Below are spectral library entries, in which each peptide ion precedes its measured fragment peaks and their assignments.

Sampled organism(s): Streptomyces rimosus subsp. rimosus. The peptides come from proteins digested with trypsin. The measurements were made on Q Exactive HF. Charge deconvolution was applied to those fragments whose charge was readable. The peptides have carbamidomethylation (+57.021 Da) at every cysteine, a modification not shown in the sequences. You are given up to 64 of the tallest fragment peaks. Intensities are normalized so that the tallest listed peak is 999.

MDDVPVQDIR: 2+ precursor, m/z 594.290
84.045,26 imm(Q-NH3)|84.082,35|
86.097,267 imm(L/I)|101.072,62 imm(Q)|
102.056,59|104.054,301 imm(M)|
110.072,84|115.087,32|
120.081,106|129.103,53|
130.086,23|136.076,28|
143.082,28|143.118,188|
147.113,34|157.133,24|
169.098,23|169.134,46 internal-VP-CO|
171.113,185|173.092,39|
175.119,147 y1|187.108,81|
191.119,41|197.129,60 internal-VP|
201.069,26|201.087,32|
219.081,41 a2|219.113,28|
226.119,26|243.134,22|
246.156,66|247.075,115 b2|
263.140,59|288.204,318 y2|
300.156,53|302.144,26|
320.161,22|362.102,546 b3|
373.189,32|433.176,79|
440.214,31 internal-PVQD|474.268,51|
531.289,36 y4|603.312,60|
612.360,27|630.363,31 y5|
674.348,146|682.400,47|
683.404,83|713.396,22|
714.398,40|727.411,999 y6|
745.384,223|796.483,24|
816.423,156|826.476,65 y7|
867.515,31|887.459,126|
941.505,85 y8|945.480,63|
968.566,23|1016.490,48|
1056.535,42 y9|1186.674,210
Assignment confidence: high

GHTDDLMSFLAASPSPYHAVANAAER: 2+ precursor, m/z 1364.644
191.083,33|195.088,28 b2|
219.087,55|407.205,20|
411.164,13 b4|508.179,19 b5-H2O|
520.296,27|526.189,23 b5|
587.330,13|604.346,124|
611.281,21 a6|621.268,19 b6-H2O|
631.318,29 y6|639.273,58 b6|
730.387,22 y7|770.317,63 b7|
801.423,40 y8|839.341,16 b8-H2O|
857.341,14 b8|916.495,42|
917.503,104|938.490,25 y9|
976.427,17 a9|986.409,17 b9-H2O|
987.424,27|1004.419,35 b9|
1101.556,27 y10|1117.501,64 b10|
1119.518,16|1160.566,17|
1188.537,85 b11|1198.609,25 y11|
1199.603,29 y11 iso1|1259.575,68 b12|
1319.691,17|1321.636,23|
1329.607,19|1346.625,102 b13|
1366.655,58|1382.688,218 y13|
1384.677,35|1469.716,150 y14|
1471.707,32|1522.776,39|
1540.745,50 y15|1541.765,91|
1611.793,132 y16|1613.771,30|
1724.877,79 y17|1726.894,31|
1772.820,16 b17-H2O|1773.811,25 b17-H2O iso1|
1872.967,36|1958.985,24 y19|
1959.963,80|2085.035,26|
2090.011,48 y20|2125.155,21|
2126.100,29|2204.094,15|
2534.225,22 y24|2542.324,36|
2710.287,117|2729.328,999
Assignment confidence: high

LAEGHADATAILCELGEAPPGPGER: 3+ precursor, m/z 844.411
175.120,45 y1|204.135,72|
213.088,58|235.145,51|
270.109,122|274.123,26 internal-LC|
284.125,36 internal-PGE|290.081,75 internal-CE|
306.660,36 y6 2+|313.152,31|
319.162,85|341.147,52 internal-GPGE|
382.175,27|393.142,24|
403.166,83 internal-LCE|410.171,61|
432.247,64|458.238,32 y4|
481.205,39|515.258,74 y5|
543.283,23|553.263,26|
560.307,46|579.291,24 b6|
612.313,125 y6|691.354,37 y7-H2O|
692.340,60 y7-NH3|694.318,34 b7|
707.374,73|709.365,999 y7|
756.346,26|764.862,27|
765.355,69 b8|780.403,208 y8|
848.392,39 b9-H2O|856.431,66|
866.401,53 b9|867.389,25|
884.398,23|909.445,91 y9|
911.465,170|919.431,87 b10-H2O|
937.440,321 b10|966.466,343 y10|
983.466,32|1022.529,24 a11|
1050.524,398 b11|1066.577,32|
1074.528,70|1079.553,75 y11|
1131.552,130|1163.609,193 b12|
1181.601,29|1188.572,337|
1208.596,26 y12|1232.634,36|
1259.612,144|1323.643,25 b13|
1368.629,41 y13|1374.633,69|
1425.675,75|1452.681,83 b14|
1472.693,106|1822.871,40 b18
Assignment confidence: high

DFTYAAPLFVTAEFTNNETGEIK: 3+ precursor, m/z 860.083
183.150,205 internal-PL-CO|201.087,73 internal-AE|
211.145,320 internal-PL|235.108,999 a2|
237.124,185 internal-TY-CO|245.129,63|
249.124,74 internal-FT|260.198,200 y2|
263.104,478 b2|265.119,135 internal-TY|
272.125,71|282.182,78 internal-APL|
288.119,64 internal-ETG|302.135,65 internal-TAE|
318.146,137|330.184,81|
336.156,169 a3|346.142,557 b3-H2O|
358.214,486 internal-PLF|364.151,339 b3|
429.299,69|446.264,219 y4|
457.283,211 internal-PLFV|481.209,62|
509.202,128 b4-H2O|540.320,151|
547.312,306 y5|558.332,108 internal-PLFVT|
580.242,111 b5-H2O|587.318,118|
598.253,104 b5|606.259,60|
611.358,113|629.370,95 internal-PLFVTA|
651.276,155 b6-H2O|669.284,113 b6|
676.354,160 y6|686.413,66|
689.380,80|706.364,68|
758.421,106|772.375,131|
790.397,226 y7|887.419,73 y8-NH3|
904.441,424 y8|974.561,70|
988.473,68|1005.489,659 y9|
1008.484,156 b9-H2O|1034.551,61|
1135.527,74 y10-NH3|1152.557,623 y10|
1263.592,67 y11-H2O|1264.582,81 y11-NH3|
1281.602,469 y11|1334.623,72 y12-H2O|
1352.638,394 y12|1362.696,122|
1436.668,140 y13-NH3|1453.684,657 y13|
1534.734,86 y14-H2O|1552.755,200 y14|
1699.826,155 y15|1719.931,191
Assignment confidence: high

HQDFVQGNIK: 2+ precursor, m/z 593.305
84.045,37 imm(Q-NH3)|84.082,108 imm(K-NH3)|
86.097,249 imm(L/I)|87.056,54 imm(N)|
101.072,57 imm(Q)|110.072,978 imm(H)|
120.082,23 imm(F)|129.103,138 y1-H2O|
130.087,138 y1-NH3|138.067,53|
141.103,23|147.113,205 y1|
155.093,188|169.098,23|
169.134,16|172.073,22 internal-GN|
175.119,52|191.095,19|
197.129,19|221.104,28|
242.187,17 y2-H2O|244.094,23 internal-QD|
248.114,39 b2-H2O|249.099,128 b2-NH3|
260.198,76 y2|263.104,22 internal-DF|
266.126,206 b2|283.105,23|
300.132,26 internal-QGN|314.149,25 b5 2+|
363.140,30 b3-H2O|368.195,18|
374.241,31 y3|378.178,16 b6 2+|
381.153,77 b3|391.160,31 internal-QDF|
414.235,15 y4-NH3|431.263,142 y4|
445.213,16|490.231,24 internal-QDFV|
500.226,19 a4|515.772,17 y9-H2O 2+|
528.222,119 b4|541.309,19|
542.296,64 y5-NH3|559.323,82 y5|
575.299,16|599.291,22|
627.291,155 b5|658.390,50 y6|
755.346,82 b6|805.461,81 y7|
812.372,65 b7|891.375,17|
909.388,37 b8-NH3|917.419,24|
920.486,200 y8|926.413,173 b8|
1011.499,16|1016.484,18|
1031.524,91 y9-NH3|1048.547,140 y9|
1150.566,143|1185.604,999 precursor
Assignment confidence: high

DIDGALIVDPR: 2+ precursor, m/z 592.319
84.045,58|84.082,76|
86.097,596 imm(L/I)|87.056,46|
101.072,73|102.055,73|
104.054,38|110.072,291|
112.087,37 imm(R-NH3)|115.087,44|
120.081,167|129.103,146|
130.087,39|136.076,175|
141.103,93|143.118,43|
147.113,88|157.134,131 internal-AL-CO|
158.092,34 y1-NH3|169.098,102|
169.133,38|175.120,297 y1|
183.112,36|185.129,92 internal-AL|
185.165,37|187.145,281|
191.087,58|200.103,40|
200.139,36|201.124,453 a2|
212.103,38|215.139,77|
216.098,41|217.135,87|
223.109,167|228.135,70|
229.119,106 b2|242.151,68 internal-GAL|
244.093,125 internal-DGA|255.147,55 y2-NH3|
272.172,999 y2|282.180,48|
287.134,50|315.131,47|
357.179,59 internal-IDGA|359.122,41|
472.204,81 b5|486.269,71 y4|
487.264,78|541.375,128|
548.260,44|599.354,50 y5|
640.860,51|673.339,95|
712.438,74 y6|840.492,55 y8|
841.480,48|842.486,65|
854.515,37|886.450,51|
955.522,115 y9|968.572,43|
998.582,37|1111.607,42
Assignment confidence: high